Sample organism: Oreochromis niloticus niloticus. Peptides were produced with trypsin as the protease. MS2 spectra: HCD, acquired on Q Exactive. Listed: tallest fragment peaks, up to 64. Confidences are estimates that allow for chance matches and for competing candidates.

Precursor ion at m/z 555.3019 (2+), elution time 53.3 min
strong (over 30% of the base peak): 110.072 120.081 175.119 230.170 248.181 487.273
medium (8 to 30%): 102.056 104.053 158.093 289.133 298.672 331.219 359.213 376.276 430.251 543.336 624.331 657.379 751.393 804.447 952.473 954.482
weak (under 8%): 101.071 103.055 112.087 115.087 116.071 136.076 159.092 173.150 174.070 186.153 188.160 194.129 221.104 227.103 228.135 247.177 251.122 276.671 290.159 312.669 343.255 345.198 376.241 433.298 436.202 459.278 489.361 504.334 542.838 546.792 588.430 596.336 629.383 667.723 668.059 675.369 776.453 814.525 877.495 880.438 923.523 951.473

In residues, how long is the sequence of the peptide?
7 amino acid residues.

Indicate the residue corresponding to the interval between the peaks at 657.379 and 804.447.
The match is phenylalanine (F): gap 147.068, residue mass 147.068.

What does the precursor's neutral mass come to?
With 1.00728 as the proton mass, (m/z − 1.00728) × 2 = 1108.589 Da.

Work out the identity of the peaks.
175.119 is y1; 751.393 is y6; 359.213 is b1; 430.251 is b2; 543.336 is b3; 657.379 is b4; 804.447 is b5; 158.093 is y1-NH3; 289.133 is y2-NH3; 436.202 is y3-NH3; 331.219 is a1; 629.383 is a4; 776.453 is a5; 546.792 is precursor-NH3++; 102.056 is immonium E; 104.053 is immonium M; 112.087 is immonium R-NH3; 120.081 is immonium F; 230.170 is cleaved tag

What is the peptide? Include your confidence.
{"(tmt)-EALNFMR": "very high, 99%"}

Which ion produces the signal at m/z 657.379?
For m/z 657.379, the assignment is b4: the first 4 residues (EALN), charge 1+.

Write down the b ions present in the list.
b1, b2, b3, b4 and b5.

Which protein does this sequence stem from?
Transcription elongation factor SPT6 (SUPT6H, I3JDI4), residues 348 to 354.

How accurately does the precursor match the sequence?
That is an error of -0.9 ppm, since the calculated m/z is 555.3024.